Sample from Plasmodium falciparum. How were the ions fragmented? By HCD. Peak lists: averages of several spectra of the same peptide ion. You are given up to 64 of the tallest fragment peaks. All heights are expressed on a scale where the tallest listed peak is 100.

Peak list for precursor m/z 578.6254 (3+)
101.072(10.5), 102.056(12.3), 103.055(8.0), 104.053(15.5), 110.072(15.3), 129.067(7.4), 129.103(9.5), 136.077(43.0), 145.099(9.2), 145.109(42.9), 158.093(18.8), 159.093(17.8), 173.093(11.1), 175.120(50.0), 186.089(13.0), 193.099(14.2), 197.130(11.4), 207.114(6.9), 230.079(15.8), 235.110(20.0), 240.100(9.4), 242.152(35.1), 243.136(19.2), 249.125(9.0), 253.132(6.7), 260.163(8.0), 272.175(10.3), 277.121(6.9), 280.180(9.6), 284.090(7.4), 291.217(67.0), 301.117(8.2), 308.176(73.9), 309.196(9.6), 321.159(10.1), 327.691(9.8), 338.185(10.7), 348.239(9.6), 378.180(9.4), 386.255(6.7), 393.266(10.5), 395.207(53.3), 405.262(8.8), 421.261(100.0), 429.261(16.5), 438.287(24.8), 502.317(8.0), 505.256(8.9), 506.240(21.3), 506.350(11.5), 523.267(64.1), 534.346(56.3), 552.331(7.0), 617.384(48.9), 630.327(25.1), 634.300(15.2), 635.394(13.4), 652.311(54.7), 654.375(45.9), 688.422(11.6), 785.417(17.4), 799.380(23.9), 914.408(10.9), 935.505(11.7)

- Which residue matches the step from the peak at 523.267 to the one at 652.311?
  It works out to 129.044, which fits glutamate (E) (residue mass 129.043).

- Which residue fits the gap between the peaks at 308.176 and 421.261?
  The gap amounts to 113.085; the matching residue is leucine or isoleucine (L/I) at residue mass 113.084.

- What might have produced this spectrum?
    [iTRAQ4plex]-YIITANDFEQGYR, 99%

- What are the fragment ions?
  m/z 101.07: Q immonium
m/z 102.06: E immonium
m/z 136.08: Y immonium
m/z 145.10: int TA-CO
m/z 145.11: whole tag
m/z 158.09: y1-NH3+
m/z 173.09: int TA
m/z 175.12: y1+
m/z 186.09: int AN
m/z 230.08: int ND
m/z 249.13: int FE-CO
m/z 277.12: int FE
m/z 280.18: a1+
m/z 301.12: int AND
m/z 308.18: b1+
m/z 321.16: y2-NH3+
m/z 338.19: y2+
m/z 378.18: y3-NH3+
m/z 393.27: a2+
m/z 395.21: y3+
m/z 421.26: b2+
m/z 505.26: y4-H2O+
m/z 506.24: y4-NH3+
m/z 506.35: a3+
m/z 523.27: y4+
m/z 534.35: b3+
m/z 617.38: b4-H2O+
m/z 634.30: y5-H2O+
m/z 635.39: b4+
m/z 652.31: y5+
m/z 688.42: b5-H2O+
m/z 799.38: y6+
m/z 914.41: y7+
m/z 935.51: b7+

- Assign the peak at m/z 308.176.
  That's b1+ at m/z 308.176, in other words the first residue (Y), charge 1+.

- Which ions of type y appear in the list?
  y1, y2, y3, y4, y5, y6 and y7.

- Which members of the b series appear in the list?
  b1, b2, b3, b4 and b7.